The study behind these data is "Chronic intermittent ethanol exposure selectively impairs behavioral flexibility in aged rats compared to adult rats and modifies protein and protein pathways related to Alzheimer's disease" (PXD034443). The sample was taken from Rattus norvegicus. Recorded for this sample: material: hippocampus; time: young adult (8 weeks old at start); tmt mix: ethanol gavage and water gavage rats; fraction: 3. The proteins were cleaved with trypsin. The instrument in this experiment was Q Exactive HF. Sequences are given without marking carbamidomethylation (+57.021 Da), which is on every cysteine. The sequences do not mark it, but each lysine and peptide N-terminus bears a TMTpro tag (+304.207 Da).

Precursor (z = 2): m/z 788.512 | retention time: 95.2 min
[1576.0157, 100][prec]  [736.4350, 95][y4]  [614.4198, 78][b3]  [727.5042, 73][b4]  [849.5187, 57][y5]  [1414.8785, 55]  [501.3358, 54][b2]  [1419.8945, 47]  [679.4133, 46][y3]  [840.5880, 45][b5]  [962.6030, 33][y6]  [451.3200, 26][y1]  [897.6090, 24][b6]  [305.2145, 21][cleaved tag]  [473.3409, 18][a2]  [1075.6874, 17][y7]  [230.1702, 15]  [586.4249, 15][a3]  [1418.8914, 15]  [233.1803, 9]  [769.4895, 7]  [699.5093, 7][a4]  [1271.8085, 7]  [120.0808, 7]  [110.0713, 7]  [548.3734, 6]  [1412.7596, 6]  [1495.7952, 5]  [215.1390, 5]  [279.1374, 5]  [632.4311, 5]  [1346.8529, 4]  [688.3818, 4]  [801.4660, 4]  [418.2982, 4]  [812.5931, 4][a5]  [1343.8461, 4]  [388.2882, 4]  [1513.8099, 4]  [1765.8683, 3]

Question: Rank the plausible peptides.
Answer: {"PVIILGPMK": "firm"}

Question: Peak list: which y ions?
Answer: y1, y3, y4, y5, y6 and y7.